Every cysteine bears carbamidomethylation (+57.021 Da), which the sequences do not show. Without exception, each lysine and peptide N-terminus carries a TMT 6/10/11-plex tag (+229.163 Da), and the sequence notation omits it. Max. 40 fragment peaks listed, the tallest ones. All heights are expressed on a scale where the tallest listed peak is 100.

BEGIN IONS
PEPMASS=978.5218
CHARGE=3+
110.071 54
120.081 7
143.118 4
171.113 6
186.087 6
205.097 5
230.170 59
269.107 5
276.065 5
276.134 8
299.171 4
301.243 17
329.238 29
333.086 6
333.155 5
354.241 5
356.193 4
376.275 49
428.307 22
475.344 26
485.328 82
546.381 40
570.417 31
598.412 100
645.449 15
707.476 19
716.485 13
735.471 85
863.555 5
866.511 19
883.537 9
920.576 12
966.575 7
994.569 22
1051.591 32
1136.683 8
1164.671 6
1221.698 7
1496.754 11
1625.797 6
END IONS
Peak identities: y(1) +K 376.275, y(2) +V 475.344, y(3) +A 546.381, y(4) +V 645.449, y(5) +A 716.485, y(6) +F 863.555, y(7) +G 920.576, b(1) +V 329.238, b(2) +V 428.307, b(3) +G 485.328, b(4) +I 598.412, b(5) +H 735.471, b(6) +M 866.511, b(7) +Q 994.569, b(8) +G 1051.591, b(9) +L 1164.671, b(10) +G 1221.698, b(12) +CD 1496.754, b(13) +E 1625.797, a(1) 301.243, a(4) 570.417, a(5) 707.476, a(7) 966.575, a(9) 1136.683, internal-GI-CO 143.118, internal-GI 171.113, internal-QG 186.087, internal-GF 205.097, internal-HM 269.107, internal-CD 276.065, internal-GFA 276.134, internal-QGL 299.171, internal-GCD 333.086, internal-QGF 333.155, internal-QGLG 356.193, imm(H) 110.071, imm(F) 120.081, intact tag 230.170
Putative peptide: VVGIHMQGLGCDEM(+15.99)LQGFAVAVK
Match confidence: high, 99%
Modifications: oxidation on M14 | Formula: C123[13C]8H215N31[15N]2O36S3 | Monoisotopic mass: 2932.5379 Da | Precursor mass error: +1.9 ppm | Matched intensity: 98% | Bonds covered: 19 of 22 | Protein match: Glutathione reductase, mitochondrial (GSR, P00390) | Protein positions: 474-496 | Species: Homo sapiens | Residues the ladder does not order: C11-D12, M14-Q16

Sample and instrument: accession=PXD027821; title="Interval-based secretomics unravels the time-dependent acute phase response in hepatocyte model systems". The sample was obtained from Homo sapiens. Conditions of this sample: material: secretome (cell culture supernatant). Digest: trypsin. Source instrument: Q Exactive.